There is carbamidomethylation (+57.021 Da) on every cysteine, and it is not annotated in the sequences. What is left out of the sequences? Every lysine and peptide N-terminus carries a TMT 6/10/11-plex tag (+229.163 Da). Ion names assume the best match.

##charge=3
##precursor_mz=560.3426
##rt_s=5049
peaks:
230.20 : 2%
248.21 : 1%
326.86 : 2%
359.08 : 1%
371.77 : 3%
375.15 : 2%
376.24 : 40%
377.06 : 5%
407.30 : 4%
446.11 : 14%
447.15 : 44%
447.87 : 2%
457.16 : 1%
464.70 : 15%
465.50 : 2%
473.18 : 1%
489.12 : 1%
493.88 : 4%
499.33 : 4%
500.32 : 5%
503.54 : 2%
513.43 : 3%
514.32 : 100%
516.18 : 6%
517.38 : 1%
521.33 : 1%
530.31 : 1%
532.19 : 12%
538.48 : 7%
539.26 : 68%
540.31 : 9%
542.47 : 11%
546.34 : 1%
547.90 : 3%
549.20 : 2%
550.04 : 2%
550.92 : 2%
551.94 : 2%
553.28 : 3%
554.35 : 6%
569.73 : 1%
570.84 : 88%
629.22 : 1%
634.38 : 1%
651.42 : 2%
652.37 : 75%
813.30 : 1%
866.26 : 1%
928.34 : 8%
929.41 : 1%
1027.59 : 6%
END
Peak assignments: b8++ (514.32), b9++ (570.84), y3 (652.37), y2 (539.26), y1 (376.24), b7++ (464.70), y2 isotope (540.31), b7 (928.34), b8 (1027.59), parent-H2O+++ (554.35), y1 isotope (377.06), b6++ (407.30), b5++ (371.77), b7 isotope (929.41)
Matches:
- SVVNLADVIYK (firm)
Modifications: only the fixed ones
Formula: C72[13C]8H133N15[15N]2O21
Calculated mass: 1678.0071 Da
Share of listed intensity explained: 74%
Bonds covered: 6 of 10
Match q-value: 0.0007
Protein match: Disintegrin and metalloproteinase domain-containing protein 11 (Adam11, Q9R1V4)

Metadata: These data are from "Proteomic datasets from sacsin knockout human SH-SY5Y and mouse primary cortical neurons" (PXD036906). The sample was prepared from Mus musculus. The sample was digested using trypsin. Fragmentation technique: CID. Fragment m/z values are accurate only to about 0.5.